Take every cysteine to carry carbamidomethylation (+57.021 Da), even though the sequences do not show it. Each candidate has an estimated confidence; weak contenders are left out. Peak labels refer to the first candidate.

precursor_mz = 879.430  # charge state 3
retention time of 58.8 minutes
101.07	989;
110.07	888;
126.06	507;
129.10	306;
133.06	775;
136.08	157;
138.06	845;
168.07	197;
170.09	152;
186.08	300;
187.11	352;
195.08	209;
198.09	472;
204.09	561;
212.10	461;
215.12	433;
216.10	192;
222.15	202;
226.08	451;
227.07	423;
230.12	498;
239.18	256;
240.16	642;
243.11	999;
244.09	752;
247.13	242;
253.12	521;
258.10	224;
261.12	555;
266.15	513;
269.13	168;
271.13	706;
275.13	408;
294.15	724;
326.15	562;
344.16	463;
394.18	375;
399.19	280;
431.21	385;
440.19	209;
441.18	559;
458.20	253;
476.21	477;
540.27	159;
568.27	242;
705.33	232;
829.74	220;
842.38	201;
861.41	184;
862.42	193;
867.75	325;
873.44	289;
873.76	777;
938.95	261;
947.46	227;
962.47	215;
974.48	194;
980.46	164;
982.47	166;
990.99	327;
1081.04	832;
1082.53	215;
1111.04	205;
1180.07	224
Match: unidentified
Observed mass: 2635.268 Da

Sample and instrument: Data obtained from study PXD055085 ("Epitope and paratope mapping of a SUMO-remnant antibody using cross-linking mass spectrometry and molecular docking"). Source organism: Oryctolagus sp. 'Rabbit_OD'. Sample conditions: material: purified SUMO-remnant antibody; treatment: cross-linked with NQTGG peptide (DSS). Cleavage enzyme: chymotrypsin.